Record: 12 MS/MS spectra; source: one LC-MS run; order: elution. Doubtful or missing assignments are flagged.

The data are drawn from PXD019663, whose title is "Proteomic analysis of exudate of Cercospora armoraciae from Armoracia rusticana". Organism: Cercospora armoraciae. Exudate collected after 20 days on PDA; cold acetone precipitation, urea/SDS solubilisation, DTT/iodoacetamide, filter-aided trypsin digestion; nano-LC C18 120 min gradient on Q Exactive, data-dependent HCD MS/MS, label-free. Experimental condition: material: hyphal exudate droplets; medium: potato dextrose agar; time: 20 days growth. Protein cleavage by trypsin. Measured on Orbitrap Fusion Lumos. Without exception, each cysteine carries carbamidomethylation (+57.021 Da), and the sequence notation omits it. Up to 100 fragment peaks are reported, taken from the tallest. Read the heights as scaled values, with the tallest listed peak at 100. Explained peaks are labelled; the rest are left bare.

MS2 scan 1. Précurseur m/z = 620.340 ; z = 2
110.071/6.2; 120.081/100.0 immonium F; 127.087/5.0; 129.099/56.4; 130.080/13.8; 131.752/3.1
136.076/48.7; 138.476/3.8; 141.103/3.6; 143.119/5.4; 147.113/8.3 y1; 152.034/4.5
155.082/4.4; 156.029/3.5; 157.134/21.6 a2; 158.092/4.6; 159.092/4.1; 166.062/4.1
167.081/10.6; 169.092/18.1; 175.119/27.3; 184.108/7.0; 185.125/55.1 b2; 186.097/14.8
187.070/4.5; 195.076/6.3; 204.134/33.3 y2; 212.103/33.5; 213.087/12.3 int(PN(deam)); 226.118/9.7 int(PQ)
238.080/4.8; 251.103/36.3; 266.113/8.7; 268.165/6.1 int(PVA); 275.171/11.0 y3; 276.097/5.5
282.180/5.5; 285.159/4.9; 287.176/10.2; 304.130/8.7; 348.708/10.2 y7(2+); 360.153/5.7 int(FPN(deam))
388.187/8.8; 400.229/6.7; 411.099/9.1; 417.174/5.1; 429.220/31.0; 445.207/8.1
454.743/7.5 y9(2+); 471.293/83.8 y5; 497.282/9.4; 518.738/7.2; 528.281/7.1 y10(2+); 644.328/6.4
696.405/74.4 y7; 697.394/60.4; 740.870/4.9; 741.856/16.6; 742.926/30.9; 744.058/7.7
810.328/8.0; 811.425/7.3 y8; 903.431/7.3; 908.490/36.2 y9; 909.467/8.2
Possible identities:
1) IAFPN(deam)PQPVAGK, probability 0.95
Calculated monoisotopic mass: 1238.6659 Da
Share of listed intensity explained: 44%
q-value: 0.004
Precursor neutral mass: 1238.665 Da

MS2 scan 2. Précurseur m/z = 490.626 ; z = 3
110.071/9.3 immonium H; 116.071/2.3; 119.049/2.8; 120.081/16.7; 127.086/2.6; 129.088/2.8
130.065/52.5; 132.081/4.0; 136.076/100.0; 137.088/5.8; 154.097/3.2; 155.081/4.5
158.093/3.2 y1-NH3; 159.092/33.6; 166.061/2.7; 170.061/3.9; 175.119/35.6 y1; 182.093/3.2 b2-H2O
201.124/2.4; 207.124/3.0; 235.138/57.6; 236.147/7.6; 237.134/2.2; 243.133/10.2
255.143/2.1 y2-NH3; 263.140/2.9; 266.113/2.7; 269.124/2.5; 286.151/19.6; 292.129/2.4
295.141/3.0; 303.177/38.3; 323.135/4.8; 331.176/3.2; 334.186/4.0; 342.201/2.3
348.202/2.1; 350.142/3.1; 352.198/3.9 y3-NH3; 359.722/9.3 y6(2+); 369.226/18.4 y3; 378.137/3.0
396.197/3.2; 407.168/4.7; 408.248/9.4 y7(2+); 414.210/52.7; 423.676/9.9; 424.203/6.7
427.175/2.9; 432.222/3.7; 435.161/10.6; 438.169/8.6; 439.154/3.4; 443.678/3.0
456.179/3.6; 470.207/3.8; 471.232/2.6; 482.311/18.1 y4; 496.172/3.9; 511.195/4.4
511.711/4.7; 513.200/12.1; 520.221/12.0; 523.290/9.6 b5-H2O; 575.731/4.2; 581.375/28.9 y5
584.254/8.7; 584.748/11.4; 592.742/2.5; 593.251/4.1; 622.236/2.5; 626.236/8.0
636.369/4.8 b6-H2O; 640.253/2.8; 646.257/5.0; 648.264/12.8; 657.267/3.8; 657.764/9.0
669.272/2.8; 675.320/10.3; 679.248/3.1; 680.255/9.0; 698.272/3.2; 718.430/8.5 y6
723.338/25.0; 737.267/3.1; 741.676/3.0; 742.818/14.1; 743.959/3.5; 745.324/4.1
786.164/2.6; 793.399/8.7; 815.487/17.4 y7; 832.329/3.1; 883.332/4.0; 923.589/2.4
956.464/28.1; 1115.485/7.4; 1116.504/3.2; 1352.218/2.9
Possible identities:
1) QALEVLPHVIPPR as its M+1 isotope, probability 0.99
Calculated monoisotopic mass: 1467.8562 Da
Share of listed intensity explained: 19%
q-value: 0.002
Precursor neutral mass: 1468.856 Da (M+1 peak)

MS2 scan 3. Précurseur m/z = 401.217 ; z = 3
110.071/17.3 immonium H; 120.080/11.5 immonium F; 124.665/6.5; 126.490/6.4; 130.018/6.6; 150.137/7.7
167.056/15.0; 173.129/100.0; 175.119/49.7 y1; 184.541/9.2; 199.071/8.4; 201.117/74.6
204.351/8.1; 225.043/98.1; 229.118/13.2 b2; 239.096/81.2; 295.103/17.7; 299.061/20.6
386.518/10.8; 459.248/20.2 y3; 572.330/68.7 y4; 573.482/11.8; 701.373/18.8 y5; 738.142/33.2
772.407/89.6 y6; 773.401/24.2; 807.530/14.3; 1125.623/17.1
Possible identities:
1) VESIAEIFHR as its M+1 isotope, probability 0.99
Calculated monoisotopic mass: 1199.6299 Da
Share of listed intensity explained: 34%
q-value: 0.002
Precursor neutral mass: 1200.629 Da (M+1 peak)

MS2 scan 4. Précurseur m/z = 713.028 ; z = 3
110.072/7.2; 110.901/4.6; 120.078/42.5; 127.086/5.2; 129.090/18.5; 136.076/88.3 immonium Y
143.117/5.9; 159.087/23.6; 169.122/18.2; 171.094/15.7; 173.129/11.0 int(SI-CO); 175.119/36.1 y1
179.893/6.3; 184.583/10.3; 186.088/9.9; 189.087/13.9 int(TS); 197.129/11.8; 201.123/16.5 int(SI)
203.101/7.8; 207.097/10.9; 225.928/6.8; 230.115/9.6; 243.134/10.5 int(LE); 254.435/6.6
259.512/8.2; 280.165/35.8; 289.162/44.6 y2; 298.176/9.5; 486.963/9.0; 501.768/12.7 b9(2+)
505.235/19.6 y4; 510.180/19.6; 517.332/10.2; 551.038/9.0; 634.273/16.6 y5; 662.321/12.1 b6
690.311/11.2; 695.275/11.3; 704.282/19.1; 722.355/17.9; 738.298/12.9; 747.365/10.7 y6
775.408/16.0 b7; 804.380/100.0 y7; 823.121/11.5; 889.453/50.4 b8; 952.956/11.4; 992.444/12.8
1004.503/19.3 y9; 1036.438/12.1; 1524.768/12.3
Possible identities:
1) RPYTSGLNLESIGLETDNR as its M+2 isotope, probability 0.99
Calculated monoisotopic mass: 2134.0655 Da
Share of listed intensity explained: 51%
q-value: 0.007
Precursor neutral mass: 2136.062 Da (M+2 peak)

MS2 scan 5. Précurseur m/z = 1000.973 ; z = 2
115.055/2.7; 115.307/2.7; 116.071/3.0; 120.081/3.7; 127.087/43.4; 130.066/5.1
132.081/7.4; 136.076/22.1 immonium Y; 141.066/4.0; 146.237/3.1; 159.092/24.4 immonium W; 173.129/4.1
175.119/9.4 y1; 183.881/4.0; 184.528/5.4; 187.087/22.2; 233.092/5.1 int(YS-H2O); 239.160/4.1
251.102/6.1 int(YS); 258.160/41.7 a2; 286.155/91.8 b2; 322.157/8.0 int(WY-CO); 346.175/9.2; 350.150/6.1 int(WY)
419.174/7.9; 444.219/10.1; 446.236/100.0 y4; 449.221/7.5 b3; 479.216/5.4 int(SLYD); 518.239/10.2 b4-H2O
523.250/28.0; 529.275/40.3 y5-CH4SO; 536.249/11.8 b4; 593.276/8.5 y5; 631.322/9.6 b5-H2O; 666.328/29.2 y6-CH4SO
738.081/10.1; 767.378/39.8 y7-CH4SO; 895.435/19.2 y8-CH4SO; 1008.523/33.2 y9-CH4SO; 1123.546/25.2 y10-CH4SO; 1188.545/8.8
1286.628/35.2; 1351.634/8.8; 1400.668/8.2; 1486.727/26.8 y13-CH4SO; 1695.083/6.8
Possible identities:
1) VWYSLYDLQTHM(ox)PSSR as its M+2 isotope, probability 0.60
Precursor neutral mass: 1999.931 Da (M+2 peak)

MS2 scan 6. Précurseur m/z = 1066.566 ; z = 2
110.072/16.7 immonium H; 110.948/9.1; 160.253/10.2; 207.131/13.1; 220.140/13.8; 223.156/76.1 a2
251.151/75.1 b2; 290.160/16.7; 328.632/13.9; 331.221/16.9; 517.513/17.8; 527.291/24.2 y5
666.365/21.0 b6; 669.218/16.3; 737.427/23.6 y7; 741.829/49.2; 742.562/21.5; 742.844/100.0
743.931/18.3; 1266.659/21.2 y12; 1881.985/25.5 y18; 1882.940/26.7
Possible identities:
1) HITSNLVTGAWTNPLPAPSR, probability 0.90
Calculated monoisotopic mass: 2131.1174 Da
Share of listed intensity explained: 45%
Precursor neutral mass: 2131.117 Da

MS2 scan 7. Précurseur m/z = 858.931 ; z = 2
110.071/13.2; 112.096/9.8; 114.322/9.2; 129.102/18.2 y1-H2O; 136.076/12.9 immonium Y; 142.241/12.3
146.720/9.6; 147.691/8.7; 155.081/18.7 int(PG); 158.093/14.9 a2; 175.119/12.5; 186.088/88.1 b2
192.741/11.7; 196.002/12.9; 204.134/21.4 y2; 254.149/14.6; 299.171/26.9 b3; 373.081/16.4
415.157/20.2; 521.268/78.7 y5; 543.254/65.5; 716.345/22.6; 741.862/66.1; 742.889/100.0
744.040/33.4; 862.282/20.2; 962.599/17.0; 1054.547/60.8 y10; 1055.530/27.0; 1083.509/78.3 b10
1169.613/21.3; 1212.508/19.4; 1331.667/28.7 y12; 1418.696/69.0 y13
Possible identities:
1) NAISNYGIVEIPGYGK plus a sodium ion in place of a proton (+21.982 Da), site not determined, probability 0.40
Precursor neutral mass: 1715.847 Da

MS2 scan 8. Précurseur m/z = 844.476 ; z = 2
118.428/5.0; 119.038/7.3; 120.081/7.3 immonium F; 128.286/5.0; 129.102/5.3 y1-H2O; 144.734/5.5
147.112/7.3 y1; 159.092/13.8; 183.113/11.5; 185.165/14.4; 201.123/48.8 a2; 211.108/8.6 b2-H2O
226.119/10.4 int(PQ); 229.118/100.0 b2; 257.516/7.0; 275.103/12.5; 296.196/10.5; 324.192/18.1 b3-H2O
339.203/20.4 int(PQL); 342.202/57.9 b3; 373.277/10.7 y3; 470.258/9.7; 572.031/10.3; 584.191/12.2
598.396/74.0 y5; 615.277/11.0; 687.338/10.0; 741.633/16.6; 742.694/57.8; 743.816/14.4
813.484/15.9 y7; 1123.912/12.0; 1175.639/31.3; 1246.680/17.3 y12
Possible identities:
1) EVIVSAGAFNTPQLLK as its M+1 isotope, probability 0.50
2) EVIVAGGTFNTPQILK as its M+1 isotope, probability 0.40
The fragments do not clearly separate these candidates.
Precursor neutral mass: 1686.937 Da (M+1 peak)

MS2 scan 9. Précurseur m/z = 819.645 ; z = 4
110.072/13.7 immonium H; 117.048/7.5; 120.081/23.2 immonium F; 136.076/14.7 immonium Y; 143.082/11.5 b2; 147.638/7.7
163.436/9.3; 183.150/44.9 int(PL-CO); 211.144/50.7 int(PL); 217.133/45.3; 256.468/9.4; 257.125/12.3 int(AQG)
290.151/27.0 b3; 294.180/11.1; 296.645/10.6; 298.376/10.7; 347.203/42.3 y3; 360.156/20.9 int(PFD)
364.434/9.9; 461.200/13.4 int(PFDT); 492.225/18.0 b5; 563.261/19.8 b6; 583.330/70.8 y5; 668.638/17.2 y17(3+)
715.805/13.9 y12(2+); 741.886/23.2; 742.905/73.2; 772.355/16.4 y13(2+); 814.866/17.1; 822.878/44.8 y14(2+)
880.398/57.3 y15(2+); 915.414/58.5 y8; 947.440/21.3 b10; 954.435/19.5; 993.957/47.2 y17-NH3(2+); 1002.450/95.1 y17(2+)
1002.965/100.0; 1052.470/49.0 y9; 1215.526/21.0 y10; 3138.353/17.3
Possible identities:
1) AAFMAAQGAQPLIPFDTLNTYHGCDHVATR as its M+2 isotope, probability 0.99
Calculated monoisotopic mass: 3272.5495 Da
Share of listed intensity explained: 69%
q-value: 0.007
Precursor neutral mass: 3274.551 Da (M+2 peak)

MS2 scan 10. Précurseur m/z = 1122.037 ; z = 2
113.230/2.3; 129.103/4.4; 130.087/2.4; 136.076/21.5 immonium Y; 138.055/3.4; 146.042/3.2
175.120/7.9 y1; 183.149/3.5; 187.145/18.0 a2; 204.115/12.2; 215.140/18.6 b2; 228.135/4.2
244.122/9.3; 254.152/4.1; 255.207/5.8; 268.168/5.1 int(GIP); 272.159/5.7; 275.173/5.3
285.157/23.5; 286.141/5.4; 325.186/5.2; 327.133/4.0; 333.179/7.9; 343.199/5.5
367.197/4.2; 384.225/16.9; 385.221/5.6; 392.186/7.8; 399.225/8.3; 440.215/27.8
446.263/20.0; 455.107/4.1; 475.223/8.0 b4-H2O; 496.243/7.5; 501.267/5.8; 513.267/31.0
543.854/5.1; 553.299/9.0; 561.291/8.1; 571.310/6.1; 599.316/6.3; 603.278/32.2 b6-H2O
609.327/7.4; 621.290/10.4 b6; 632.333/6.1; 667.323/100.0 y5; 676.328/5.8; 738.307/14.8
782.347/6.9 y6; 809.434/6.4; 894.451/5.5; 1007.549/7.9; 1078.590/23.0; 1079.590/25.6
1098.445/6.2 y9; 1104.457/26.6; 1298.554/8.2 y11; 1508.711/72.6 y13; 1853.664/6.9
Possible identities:
1) TLYDAGIPITVNSDDPTYMR as its M+1 isotope, probability 0.90
Calculated monoisotopic mass: 2241.0623 Da
Share of listed intensity explained: 42%
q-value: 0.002
Precursor neutral mass: 2242.059 Da (M+1 peak)

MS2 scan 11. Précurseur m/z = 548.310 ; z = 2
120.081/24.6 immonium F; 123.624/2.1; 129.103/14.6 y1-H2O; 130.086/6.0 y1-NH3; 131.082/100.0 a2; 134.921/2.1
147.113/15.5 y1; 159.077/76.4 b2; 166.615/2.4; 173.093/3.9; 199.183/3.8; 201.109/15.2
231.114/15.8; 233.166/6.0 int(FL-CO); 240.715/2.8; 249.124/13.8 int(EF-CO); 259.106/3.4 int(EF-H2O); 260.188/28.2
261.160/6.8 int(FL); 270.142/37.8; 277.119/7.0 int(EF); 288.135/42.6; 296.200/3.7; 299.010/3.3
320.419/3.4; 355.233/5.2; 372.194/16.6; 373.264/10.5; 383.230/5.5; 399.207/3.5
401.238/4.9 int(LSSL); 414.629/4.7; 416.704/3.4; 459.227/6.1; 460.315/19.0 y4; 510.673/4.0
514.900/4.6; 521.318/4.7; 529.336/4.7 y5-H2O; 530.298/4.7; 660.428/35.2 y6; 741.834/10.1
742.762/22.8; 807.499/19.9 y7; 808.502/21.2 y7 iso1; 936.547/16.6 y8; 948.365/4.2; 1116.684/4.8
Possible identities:
1) SAEFLSSLLK as its M+1 isotope, probability 0.99
Calculated monoisotopic mass: 1093.6019 Da
Share of listed intensity explained: 58%
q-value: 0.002
Precursor neutral mass: 1094.605 Da (M+1 peak)

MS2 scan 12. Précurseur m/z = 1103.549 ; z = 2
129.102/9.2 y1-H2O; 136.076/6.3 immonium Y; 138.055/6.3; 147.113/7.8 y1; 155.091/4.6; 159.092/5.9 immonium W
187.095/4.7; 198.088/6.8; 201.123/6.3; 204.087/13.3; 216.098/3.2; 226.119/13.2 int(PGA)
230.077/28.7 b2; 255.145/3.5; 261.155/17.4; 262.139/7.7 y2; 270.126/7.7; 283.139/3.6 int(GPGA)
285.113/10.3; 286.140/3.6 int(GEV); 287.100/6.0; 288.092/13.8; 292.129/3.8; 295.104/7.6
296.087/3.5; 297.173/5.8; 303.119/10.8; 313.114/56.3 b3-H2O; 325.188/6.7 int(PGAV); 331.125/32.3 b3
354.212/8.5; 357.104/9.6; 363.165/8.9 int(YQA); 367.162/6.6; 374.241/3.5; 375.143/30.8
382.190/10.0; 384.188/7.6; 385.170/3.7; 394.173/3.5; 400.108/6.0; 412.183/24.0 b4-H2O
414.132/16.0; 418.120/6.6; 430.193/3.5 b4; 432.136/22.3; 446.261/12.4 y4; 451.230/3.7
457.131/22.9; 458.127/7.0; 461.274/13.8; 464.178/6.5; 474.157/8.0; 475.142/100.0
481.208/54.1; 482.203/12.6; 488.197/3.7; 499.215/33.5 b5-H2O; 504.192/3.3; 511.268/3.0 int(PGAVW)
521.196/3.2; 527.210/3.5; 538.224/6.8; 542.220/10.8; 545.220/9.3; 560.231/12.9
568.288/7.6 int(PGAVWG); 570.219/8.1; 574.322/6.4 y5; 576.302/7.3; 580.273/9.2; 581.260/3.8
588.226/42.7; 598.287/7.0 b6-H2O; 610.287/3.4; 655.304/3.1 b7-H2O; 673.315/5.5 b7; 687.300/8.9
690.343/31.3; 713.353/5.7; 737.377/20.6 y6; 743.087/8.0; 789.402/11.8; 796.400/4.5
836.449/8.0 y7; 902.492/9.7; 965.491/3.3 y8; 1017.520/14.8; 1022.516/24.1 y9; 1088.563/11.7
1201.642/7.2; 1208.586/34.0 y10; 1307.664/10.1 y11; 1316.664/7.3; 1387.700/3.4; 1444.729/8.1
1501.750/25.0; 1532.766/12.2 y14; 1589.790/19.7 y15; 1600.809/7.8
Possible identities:
1) DNTVSVGPGAVWGEVYQALDK as its M+1 isotope, probability 0.90
Calculated monoisotopic mass: 2204.0750 Da
Share of listed intensity explained: 35%
Precursor neutral mass: 2205.083 Da (M+1 peak)